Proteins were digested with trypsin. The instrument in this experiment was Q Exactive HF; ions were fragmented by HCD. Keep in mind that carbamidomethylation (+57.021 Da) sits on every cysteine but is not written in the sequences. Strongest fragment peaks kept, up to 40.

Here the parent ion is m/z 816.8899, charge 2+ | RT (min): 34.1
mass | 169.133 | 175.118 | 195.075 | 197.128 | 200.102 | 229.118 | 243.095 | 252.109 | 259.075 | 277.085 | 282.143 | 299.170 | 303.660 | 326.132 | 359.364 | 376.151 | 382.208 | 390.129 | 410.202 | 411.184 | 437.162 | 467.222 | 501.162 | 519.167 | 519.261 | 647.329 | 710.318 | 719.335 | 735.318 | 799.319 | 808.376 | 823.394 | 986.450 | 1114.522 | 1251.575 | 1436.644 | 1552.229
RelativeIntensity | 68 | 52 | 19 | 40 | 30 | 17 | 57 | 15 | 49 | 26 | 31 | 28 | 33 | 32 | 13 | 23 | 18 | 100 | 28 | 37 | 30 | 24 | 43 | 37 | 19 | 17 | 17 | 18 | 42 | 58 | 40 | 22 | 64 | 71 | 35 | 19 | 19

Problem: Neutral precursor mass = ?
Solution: 1631.765 Da, from (m/z − 1.00728) × 2.

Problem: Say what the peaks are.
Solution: 169.13 -> a_2, 175.12 -> y_1, 197.13 -> b_2, 382.21 -> b_4, 467.22 -> y_3, 519.26 -> b_5, 647.33 -> b_6, 710.32 -> y_11-17(2+), 808.38 -> p-17(2+), 823.39 -> y_6, 986.45 -> y_7, 1114.52 -> y_8, 1251.58 -> y_9, 1436.64 -> y_11

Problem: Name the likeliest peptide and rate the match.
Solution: PVANHQYNIEYER 0.99

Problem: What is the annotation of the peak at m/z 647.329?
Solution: You are looking at b_6 at m/z 647.329, which corresponds to the first 6 residues (PVANHQ), charge 1+.